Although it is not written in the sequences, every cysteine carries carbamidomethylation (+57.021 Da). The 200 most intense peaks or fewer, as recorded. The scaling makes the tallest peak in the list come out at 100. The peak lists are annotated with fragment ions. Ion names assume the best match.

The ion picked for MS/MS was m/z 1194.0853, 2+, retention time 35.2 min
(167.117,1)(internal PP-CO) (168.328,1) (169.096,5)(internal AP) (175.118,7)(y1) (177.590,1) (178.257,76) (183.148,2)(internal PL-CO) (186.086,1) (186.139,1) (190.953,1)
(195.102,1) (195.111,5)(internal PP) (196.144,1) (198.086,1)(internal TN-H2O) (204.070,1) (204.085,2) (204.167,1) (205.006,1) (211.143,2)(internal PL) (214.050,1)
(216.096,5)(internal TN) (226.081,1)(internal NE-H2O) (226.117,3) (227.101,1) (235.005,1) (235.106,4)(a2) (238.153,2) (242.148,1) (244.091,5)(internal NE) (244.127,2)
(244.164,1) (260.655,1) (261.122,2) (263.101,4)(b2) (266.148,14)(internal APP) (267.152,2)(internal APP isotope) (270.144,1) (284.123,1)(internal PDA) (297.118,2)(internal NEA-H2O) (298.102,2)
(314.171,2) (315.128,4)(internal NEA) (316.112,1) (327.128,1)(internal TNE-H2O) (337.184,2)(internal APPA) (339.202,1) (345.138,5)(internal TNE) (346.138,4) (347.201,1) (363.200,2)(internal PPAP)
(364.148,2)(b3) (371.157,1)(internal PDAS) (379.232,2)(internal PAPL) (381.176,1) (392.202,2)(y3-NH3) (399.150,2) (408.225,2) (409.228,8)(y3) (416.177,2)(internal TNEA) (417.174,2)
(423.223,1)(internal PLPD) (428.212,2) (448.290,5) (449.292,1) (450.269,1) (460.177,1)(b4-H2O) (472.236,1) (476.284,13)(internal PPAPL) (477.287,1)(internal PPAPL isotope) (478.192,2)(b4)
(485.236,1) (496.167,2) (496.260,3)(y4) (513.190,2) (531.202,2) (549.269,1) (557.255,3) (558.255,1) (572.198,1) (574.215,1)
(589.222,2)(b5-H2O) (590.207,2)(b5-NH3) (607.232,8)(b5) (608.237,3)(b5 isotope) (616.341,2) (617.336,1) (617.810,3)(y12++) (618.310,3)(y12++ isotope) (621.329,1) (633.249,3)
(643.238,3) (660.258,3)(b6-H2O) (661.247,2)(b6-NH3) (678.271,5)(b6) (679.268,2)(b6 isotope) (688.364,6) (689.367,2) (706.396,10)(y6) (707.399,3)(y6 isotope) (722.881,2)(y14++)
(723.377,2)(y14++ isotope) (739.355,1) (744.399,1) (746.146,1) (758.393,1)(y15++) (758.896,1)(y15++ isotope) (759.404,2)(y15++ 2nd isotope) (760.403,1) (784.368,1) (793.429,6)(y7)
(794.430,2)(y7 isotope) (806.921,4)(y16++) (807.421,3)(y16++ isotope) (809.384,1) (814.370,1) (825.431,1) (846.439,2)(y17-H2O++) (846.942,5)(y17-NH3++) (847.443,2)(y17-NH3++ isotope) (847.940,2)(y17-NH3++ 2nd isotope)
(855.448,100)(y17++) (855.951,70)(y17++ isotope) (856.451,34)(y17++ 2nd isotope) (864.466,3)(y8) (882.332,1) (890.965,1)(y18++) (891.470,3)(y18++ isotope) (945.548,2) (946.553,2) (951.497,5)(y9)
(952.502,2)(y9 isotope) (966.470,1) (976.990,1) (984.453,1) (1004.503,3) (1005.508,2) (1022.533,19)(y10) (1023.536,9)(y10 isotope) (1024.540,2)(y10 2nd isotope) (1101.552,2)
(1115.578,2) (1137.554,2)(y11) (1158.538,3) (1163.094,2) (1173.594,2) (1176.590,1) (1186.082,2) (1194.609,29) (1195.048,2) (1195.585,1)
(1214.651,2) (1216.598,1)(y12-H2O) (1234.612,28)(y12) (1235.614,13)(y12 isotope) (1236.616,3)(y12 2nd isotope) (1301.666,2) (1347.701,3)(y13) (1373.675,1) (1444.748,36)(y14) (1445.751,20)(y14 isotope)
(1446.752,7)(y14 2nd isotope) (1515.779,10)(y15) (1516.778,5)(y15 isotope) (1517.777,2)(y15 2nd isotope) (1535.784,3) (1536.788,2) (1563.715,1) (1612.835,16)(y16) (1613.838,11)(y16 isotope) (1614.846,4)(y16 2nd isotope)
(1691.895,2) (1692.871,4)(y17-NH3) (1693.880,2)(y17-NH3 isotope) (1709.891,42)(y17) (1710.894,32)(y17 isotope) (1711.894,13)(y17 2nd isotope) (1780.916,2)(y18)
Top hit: DFTNEAPPAPLPDASASPLSPHR, 99%
Mass error: +0.3 ppm
Matched intensity: 74%
Bond coverage: 19 of 22
From protein: Myosin phosphatase Rho-interacting protein (MPRIP, Q6WCQ1)
Position in protein: 346-368
Measured neutral mass: 2386.156 Da
Order taken from the database: D1-F2, P18-L19, P21-H22

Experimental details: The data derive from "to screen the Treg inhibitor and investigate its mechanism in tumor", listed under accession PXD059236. The sample was obtained from Homo sapiens. Enzymatic digestion was performed using trypsin. Spectra were recorded on Orbitrap Fusion Lumos using HCD fragmentation.